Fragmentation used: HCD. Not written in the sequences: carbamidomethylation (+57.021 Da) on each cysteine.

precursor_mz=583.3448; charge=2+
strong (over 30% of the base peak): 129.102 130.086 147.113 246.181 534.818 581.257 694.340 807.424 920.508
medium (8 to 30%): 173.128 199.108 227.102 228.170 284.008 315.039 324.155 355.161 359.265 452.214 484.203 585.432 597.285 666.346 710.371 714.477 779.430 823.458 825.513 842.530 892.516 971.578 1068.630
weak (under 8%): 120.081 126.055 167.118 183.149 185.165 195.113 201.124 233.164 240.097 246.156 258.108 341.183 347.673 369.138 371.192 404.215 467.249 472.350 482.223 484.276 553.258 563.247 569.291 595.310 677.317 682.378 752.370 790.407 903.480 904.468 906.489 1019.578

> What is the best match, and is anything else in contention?
PPEQELILVK, firm, 99%

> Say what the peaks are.
807.424 = b7, 694.340 = b6, 147.113 = y1, 920.508 = b8, 129.102 = y1-H2O, 130.086 = y1-NH3, 534.818 = y9++, 581.257 = b5, 246.181 = y2, 359.265 = y3, 452.214 = b4, 1068.630 = y9, 710.371 = int PEQELI, 227.102 = int PE, 779.430 = a7, 324.155 = b3, 597.285 = int PEQEL, 355.161 = int PEQ, 666.346 = a6, 892.516 = a8, 199.108 = int PE-CO, 971.578 = y8, 842.530 = y7, 825.513 = y7-NH3, 484.203 = int PEQE, 228.170 = y2-H2O, 585.432 = y5, 714.477 = y6, 472.350 = y4, 195.113 = b2, 240.097 = int EQ-H2O, 1019.578 = b9, 484.276 = int QELI, 903.480 = b8-NH3, 371.192 = int QEL, 258.108 = int EQ, 553.258 = a5, 563.247 = b5-H2O, 677.317 = b6-NH3, 167.118 = a2

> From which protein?
Zinc finger protein 397 (ZNF397, Q8NF99), residues 16 to 25.